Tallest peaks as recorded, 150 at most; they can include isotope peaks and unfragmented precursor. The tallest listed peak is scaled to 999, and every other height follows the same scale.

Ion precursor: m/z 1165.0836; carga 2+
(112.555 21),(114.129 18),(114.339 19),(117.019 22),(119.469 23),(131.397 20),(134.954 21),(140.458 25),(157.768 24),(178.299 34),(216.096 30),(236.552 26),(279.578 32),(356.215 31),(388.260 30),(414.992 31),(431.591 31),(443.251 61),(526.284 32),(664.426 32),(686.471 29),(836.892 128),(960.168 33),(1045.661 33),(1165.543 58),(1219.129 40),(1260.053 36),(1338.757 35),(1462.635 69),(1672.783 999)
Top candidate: LLESLTPLC(cam)EDDNQAQEIIK
Assignment confidence: possible, 60%
Also possible: something unlisted (possible, 40%)
Neutral mass: 2328.153 Da
Ion assignments:
356.215,b3+
443.251,b4+
836.892,y14++
1462.635,y12+
1672.783,y14+

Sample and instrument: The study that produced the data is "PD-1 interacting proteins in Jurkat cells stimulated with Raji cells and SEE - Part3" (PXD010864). Taxon: Homo sapiens. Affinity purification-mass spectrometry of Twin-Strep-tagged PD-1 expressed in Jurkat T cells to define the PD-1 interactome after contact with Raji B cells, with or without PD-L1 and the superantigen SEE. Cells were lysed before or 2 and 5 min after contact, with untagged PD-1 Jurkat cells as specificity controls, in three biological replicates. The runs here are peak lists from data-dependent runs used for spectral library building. Conditions of this sample: strain: Jurkat T cells with Raji B cells; material: cell lysate; extract: Strep-Tactin affinity purification of PD-1 complexes. Proteins were subjected to digestion with trypsin. Recorded on Orbitrap Fusion Lumos. Charge deconvolution was applied to those fragments whose charge was readable.